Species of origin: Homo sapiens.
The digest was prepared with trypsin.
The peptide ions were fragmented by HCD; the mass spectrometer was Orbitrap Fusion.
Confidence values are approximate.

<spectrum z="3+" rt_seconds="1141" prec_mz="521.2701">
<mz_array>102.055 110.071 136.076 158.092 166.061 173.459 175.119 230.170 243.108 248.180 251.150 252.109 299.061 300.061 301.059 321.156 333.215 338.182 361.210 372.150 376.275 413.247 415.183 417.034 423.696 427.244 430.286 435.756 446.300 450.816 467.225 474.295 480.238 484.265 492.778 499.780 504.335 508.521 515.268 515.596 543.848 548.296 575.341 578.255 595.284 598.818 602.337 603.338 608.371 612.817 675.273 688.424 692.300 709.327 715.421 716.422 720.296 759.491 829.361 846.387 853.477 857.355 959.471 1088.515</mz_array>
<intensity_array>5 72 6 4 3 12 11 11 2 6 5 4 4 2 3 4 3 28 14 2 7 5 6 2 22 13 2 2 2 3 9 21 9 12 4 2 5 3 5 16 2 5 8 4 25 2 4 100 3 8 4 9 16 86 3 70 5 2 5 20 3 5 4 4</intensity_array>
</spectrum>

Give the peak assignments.
175.119 -> y1 +R; 338.182 -> y2 +Y; 467.225 -> y3 +E; 595.284 -> y4 +Q; 709.327 -> y5 +N; 846.387 -> y6 +H; 423.696 -> y6²⁺; 959.471 -> y7 +L; 480.238 -> y7²⁺; 1088.515 -> y8 +E; 361.210 -> b1 +(tmt)-M; 474.295 -> b2 +I; 603.338 -> b3 +E; 716.422 -> b4 +L; 853.477 -> b5 +H; 427.244 -> b5²⁺; 484.265 -> b6²⁺ +N; 548.296 -> b7²⁺ +Q; 612.817 -> b8²⁺ +E; 158.092 -> y1-NH3; 321.156 -> y2-NH3; 578.255 -> y4-NH3; 692.300 -> y5-NH3; 829.361 -> y6-NH3; 415.183 -> y6-NH3²⁺; 333.215 -> a1; 446.300 -> a2; 575.341 -> a3; 688.424 -> a4; 515.268 -> precursor-H2O³⁺; 515.596 -> precursor-NH3³⁺; 243.108 -> NQ internal; 251.150 -> LH internal; 252.109 -> HN internal; 372.150 -> NQE internal; 102.055 -> imm E; 110.071 -> imm H; 136.076 -> imm Y; 230.170 -> tag ion

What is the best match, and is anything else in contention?
1. (tmt)-MIELHNQEYR (99%)

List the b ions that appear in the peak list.
b1, b2, b3, b4, b5, b6, b7 and b8.